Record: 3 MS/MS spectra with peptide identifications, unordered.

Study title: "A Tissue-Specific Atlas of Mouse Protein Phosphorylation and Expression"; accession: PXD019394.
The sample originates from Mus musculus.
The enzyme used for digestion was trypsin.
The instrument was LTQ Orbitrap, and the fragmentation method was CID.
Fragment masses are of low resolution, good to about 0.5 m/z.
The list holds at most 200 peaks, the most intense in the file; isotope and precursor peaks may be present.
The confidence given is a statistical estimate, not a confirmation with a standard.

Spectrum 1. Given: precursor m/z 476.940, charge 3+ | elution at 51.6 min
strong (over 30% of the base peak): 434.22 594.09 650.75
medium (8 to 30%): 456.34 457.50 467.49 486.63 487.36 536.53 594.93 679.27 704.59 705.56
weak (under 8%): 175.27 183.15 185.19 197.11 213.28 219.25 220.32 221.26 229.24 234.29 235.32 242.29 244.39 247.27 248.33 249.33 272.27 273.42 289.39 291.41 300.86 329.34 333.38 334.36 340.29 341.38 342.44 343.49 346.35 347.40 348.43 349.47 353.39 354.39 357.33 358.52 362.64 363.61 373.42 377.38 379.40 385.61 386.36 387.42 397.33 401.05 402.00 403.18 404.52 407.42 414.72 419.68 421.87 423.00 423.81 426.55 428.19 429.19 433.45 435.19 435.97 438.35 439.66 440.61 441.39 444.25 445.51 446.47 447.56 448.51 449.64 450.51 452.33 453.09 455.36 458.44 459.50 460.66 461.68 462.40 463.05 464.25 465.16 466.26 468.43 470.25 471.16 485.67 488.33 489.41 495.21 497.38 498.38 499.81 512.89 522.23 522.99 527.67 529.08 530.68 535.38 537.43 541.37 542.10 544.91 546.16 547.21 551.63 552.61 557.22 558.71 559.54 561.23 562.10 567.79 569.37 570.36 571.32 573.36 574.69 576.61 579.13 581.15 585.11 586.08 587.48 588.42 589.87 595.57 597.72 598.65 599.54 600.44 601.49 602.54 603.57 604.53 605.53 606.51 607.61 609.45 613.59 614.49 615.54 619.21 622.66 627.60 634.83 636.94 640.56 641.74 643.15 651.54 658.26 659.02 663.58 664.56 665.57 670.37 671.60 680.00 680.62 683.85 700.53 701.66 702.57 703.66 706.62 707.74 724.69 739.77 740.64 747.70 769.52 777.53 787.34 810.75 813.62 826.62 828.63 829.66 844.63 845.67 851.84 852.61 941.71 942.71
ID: AGLDVKPFITNPR with an M+1 precursor, 0.90 or RSLEDLDLVIAGK, 0.05
Different peptides fit this precursor.
Fragment ions, assuming the first: b3 242.29 | y2 272.27 | b4 357.33 | b4 isotope 358.52 | y3 386.36 | y3 isotope 387.42 | y7^2 423.00 | y11^3 434.22 | b5 456.34 | y8^2 486.63 | y4 487.36 | y4 isotope 488.33 | y9^2 536.53 | y10^2 594.09 | y5 600.44 | y11^2 650.75 | y12^2 679.27 | b8 828.63 | b8 isotope 829.66 | b9 941.71 | b9 isotope 942.71

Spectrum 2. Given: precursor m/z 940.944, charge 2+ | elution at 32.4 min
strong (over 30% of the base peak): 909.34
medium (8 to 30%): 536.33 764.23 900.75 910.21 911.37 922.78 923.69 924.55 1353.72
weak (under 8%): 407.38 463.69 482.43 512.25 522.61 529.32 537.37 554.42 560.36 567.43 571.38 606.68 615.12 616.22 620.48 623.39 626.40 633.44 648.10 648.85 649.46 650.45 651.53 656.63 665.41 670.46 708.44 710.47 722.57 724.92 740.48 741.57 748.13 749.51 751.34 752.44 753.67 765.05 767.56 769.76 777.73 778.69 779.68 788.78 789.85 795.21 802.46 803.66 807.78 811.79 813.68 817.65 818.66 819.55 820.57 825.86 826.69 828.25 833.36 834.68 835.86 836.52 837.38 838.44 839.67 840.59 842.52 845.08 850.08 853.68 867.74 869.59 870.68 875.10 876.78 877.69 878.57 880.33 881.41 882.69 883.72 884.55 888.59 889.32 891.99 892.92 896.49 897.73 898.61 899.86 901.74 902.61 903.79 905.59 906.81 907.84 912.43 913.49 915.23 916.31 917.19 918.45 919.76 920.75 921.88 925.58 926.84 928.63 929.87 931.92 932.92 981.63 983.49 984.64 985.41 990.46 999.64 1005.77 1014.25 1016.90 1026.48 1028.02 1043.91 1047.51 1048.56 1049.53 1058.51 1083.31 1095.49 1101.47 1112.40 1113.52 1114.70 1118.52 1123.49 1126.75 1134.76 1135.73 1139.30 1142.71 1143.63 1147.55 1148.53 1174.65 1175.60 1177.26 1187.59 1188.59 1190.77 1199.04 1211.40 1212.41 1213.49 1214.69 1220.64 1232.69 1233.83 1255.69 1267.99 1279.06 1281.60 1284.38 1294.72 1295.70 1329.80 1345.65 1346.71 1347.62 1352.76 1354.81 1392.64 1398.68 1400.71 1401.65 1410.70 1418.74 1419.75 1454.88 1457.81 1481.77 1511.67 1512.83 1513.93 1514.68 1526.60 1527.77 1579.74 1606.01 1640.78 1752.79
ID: KIQGGSVVEM(ox)QGDEMTR, 0.90
Fragment ions: y4 536.33 | y4 isotope 537.37 | y6 708.44 | y8 983.49 | y8 isotope 984.64 | y9 1112.40 | y9 isotope 1113.52 | y10 1211.40 | y10 isotope 1212.41 | b13 1345.65 | b13 isotope 1346.71 | y14 1511.67 | y14 isotope 1512.83

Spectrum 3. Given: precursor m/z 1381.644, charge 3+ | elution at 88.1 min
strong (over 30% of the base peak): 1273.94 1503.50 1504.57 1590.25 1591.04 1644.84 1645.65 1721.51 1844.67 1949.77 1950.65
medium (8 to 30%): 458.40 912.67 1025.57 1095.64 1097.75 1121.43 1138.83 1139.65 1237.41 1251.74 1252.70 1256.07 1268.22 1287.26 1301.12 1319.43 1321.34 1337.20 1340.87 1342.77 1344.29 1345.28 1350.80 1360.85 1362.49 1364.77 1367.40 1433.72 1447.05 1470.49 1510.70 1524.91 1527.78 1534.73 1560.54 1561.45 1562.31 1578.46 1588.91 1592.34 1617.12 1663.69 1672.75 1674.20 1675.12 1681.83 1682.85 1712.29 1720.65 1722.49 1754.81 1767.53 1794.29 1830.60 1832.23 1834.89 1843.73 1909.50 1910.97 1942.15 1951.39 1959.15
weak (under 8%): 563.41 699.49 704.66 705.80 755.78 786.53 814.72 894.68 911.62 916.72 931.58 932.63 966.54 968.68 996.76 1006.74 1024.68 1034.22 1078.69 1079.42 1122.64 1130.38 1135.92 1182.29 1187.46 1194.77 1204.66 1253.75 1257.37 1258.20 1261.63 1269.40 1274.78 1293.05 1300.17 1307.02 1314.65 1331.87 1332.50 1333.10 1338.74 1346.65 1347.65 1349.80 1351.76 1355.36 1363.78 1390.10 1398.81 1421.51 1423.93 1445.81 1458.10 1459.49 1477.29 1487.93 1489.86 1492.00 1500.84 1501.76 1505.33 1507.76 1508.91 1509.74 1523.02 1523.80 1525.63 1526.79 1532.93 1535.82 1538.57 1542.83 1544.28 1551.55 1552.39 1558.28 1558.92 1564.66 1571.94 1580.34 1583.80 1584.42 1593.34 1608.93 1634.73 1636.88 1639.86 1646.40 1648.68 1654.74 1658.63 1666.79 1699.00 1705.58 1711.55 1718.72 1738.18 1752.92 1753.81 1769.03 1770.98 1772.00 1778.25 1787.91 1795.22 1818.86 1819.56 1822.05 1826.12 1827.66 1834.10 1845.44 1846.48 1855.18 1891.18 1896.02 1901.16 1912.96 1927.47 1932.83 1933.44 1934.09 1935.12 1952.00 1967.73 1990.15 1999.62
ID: IPDPSTWNLNPDASYVYFC(cam)ANETVHGVEFDFVPDVK, 0.90
Fragment ions: y4 458.40 | y8 966.54 | y9 1095.64 | b10-NH3 or b19^2 1121.43 | y11 1251.74 | y11 isotope 1252.70 | y35^3 1344.29 | b12 1350.80 | b12 isotope 1351.76 | b25^2 1447.05 | y26^2 1503.50 | b27^2 1524.91 | y27^2 1560.54 | y14 1588.91 | y28^2 1617.12 | y29^2 1674.20 | b30^2 1720.65 | b16 1770.98 | b16 isotope 1772.00 | b31^2 1794.29 | b32^2 1843.73 | y33^2 1909.50 | b34^2 1949.77